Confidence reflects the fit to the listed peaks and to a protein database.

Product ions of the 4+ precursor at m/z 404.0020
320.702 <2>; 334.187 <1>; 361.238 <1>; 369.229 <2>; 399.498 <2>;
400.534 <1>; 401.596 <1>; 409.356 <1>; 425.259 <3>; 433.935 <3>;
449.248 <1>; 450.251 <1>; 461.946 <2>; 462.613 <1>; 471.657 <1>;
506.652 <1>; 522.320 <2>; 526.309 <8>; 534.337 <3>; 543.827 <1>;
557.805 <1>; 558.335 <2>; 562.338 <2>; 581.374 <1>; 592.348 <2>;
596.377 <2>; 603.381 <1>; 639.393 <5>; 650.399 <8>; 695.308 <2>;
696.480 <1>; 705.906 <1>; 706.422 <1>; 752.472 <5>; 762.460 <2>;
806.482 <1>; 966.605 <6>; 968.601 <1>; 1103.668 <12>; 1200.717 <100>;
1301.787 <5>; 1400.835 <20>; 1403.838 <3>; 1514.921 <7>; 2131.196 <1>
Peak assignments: y3 (425.259) | y4 (526.309) | y5 (639.393) | y6 (752.472) | y7 (966.605) | y8 (1103.668) | y9 (1200.717) | y10²⁺ (650.399) | y10³⁺ (433.935) | y11 (1400.835) | y8-NH3²⁺ (543.827) | y9-NH3²⁺ (592.348) | precursor-H2O⁴⁺ (399.498) | int(VPH) (334.187) | int(PHK(hib)) (449.248)
Rank 1: VITVPHK(hib)IITHLR
Probability correct: 0.90
Modified residues: hydroxyisobutyrylation on K7
Chemical formula: C75H129N21O18
Monoisotopic mass: 1611.9824 Da
Cleavages seen: 9 of 12
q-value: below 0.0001
Protein: Metaxin-1 (Mtx1, A0A6I8MWZ8)
Observed mass: 1611.979 Da

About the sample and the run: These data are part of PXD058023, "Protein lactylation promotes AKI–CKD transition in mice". The biological source of the sample is Mus musculus. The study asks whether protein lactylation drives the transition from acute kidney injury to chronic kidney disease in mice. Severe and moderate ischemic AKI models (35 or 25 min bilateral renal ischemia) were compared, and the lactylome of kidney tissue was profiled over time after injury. Conditions of this sample: material: kidney. Protease used: trypsin. Measured on timsTOF Pro. Multiply charged fragments may be listed at their singly charged m/z, since the data were charge-deconvoluted.